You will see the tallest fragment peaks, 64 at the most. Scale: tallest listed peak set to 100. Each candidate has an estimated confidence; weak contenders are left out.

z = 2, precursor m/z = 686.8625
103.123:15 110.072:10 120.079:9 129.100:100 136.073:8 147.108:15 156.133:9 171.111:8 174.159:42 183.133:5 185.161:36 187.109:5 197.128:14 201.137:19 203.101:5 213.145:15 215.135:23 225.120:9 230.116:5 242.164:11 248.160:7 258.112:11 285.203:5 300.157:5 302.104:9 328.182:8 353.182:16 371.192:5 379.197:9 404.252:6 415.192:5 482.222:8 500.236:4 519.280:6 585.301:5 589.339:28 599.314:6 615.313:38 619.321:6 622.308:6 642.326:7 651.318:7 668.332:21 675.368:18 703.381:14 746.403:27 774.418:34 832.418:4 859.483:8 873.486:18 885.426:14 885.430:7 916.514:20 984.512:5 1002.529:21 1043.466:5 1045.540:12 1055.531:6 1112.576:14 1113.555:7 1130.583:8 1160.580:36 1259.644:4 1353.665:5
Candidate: ELQEVANPIMTK 0.99
PTMs: none
Molecular formula: C59H101N15O20S
Share of listed intensity explained: 24%
Bond coverage: 8 of 11
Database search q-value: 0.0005
Observed mass: 1371.710 Da
Fragment annotation: b2-H2O (225.120) | y2 (248.160) | int(EVA) (300.157) | b3-H2O (353.182) | b3 (371.192) | y3 (379.197) | b4-H2O (482.222) | b4 (500.236) | y5 (589.339) | y6 (703.381) | y7 (774.418) | y8 (873.486) | y9-H2O (984.512) | y9 (1002.529) | y10-H2O (1112.576) | y10-NH3 (1113.555) | y10 (1130.583)

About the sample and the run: The digest was prepared with trypsin.